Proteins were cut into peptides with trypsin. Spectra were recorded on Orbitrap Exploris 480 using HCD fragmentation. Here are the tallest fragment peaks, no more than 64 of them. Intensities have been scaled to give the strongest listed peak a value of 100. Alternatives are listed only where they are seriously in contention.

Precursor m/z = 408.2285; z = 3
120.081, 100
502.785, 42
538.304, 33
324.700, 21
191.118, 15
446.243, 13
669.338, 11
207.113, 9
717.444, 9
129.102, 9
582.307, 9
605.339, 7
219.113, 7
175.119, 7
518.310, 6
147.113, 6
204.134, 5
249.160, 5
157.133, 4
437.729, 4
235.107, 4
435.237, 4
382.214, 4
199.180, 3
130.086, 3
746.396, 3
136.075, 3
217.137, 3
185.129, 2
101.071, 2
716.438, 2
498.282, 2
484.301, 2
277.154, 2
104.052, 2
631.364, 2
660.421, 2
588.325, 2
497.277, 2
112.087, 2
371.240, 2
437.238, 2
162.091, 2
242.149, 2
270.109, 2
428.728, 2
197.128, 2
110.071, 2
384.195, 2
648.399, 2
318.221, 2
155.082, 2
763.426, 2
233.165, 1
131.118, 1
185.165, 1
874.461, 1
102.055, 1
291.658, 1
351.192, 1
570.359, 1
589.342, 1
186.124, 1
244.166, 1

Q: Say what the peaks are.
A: immonium Q = 101.071; immonium R-NH3 = 112.087; immonium F = 120.081; internal AL-CO = 157.133; y1 = 175.119; internal AL = 185.129; a2 = 191.118; b2 = 219.113; internal LQ = 242.149; y5++ = 324.700; y6++ = 382.214; y7-H2O++ = 437.238; y7-NH3++ = 437.729; y7++ = 446.243; y4-NH3 = 484.301; y8++ = 502.785; y9++ = 538.304; y5-NH3 = 631.364; y5 = 648.399; y6-NH3 = 746.396; y6 = 763.426

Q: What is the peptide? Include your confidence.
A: {"FALQDFGLRR": "99%"}